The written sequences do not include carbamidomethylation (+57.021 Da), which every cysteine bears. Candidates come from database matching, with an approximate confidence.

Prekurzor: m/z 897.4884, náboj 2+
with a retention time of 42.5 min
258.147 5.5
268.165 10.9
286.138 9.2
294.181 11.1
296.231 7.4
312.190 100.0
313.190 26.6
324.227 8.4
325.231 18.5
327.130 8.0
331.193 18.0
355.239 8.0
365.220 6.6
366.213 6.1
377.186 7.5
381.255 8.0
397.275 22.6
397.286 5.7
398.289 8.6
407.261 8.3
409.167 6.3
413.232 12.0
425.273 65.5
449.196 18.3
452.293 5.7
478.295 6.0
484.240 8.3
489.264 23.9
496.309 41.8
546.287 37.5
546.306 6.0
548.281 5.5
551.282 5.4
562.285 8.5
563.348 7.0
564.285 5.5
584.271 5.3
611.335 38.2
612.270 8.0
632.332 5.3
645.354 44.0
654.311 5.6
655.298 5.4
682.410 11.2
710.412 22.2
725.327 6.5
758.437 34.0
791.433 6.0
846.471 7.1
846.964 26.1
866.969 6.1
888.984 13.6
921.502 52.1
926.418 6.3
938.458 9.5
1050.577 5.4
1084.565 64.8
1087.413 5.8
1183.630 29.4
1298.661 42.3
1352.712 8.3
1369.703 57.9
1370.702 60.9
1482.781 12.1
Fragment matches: 331.19 -> y3, 489.26 -> y5, 546.29 -> y6, 645.35 -> y7, 758.44 -> y8, 921.50 -> y9, 1084.57 -> y10, 1183.63 -> y11, 1298.66 -> y12, 1369.70 -> y13, 1482.78 -> y14, 846.96 -> y16(2+), 312.19 -> b3, 425.27 -> b4, 496.31 -> b5, 611.34 -> b6, 710.41 -> b7, 313.19 -> y3-H2O, 294.18 -> b3-H2O, 407.26 -> b4-H2O, 478.30 -> b5-H2O, 682.41 -> a7, 286.14 -> internal ADV, 324.23 -> internal PLI, 327.13 -> internal YY, 1370.70 -> y13 M+1
Peptide: TPLIADVYYIVGGTSPK [secure]
Monoisotopic mass: 1792.9611 Da
Precursor error: +0.6 ppm
Matched intensity: 74%
Species: Mus musculus

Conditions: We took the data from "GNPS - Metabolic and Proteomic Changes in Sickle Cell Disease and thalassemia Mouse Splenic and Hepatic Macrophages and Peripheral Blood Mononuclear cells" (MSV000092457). Species sampled: Mus musculus. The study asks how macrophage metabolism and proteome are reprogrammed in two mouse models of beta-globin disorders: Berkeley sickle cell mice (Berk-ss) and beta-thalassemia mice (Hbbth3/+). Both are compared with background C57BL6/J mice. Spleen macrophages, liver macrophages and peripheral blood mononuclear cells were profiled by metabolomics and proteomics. Experimental condition: material: spleen macrophages; health: beta-thalassemia; genotype: Hbbth3/+ (heterozygous beta1/beta2 globin deletion). The proteins had been digested by trypsin. The mass spectrometer was timsTOF Pro 2.